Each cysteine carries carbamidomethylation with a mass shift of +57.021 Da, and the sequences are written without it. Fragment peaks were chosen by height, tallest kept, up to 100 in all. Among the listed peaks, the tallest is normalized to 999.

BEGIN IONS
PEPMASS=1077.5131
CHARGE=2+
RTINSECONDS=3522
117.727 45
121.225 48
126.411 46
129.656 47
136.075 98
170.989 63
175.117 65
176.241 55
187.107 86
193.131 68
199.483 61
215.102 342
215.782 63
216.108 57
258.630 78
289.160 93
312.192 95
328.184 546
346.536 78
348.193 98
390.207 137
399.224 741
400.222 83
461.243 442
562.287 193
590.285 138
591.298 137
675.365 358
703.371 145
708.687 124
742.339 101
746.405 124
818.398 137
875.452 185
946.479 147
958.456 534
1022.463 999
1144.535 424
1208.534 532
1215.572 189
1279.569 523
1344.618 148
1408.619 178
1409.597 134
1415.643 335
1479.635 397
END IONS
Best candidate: DVLAYLAEAWGM(+15.99)DIEATNR
Certainty: 0.99
Chemical formula: C94H144N24O32S
Source protein: Ankyrin repeat domain-containing protein 16 (ANKRD16, Q6P6B7)
Location: 51-69
Protein's organism: Homo sapiens
Measured neutral mass: 2153.012 Da
Explained peaks: 175.117 [y1]; 289.160 [y2]; 390.207 [y3]; 461.243 [y4]; 590.285 [y5]; 703.371 [y6]; 818.398 [y7]; 1022.463 [y9]; 1208.534 [y10]; 1279.569 [y11]; 1408.619 [y12]; 1479.635 [y13]; 215.102 [b2]; 328.184 [b3]; 399.224 [b4]; 562.287 [b5]; 675.365 [b6]; 746.405 [b7]; 875.452 [b8]; 946.479 [b9]; 958.456 [y9-CH4SO]; 1144.535 [y10-CH4SO]; 1215.572 [y11-CH4SO]; 1344.618 [y12-CH4SO]; 1415.643 [y13-CH4SO]; 187.107 [a2]; 348.193 [int LAY]; 136.075 [imm Y]

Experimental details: Sample organism: Homo sapiens. Digestion: trypsin. Precursor fragmentation: HCD.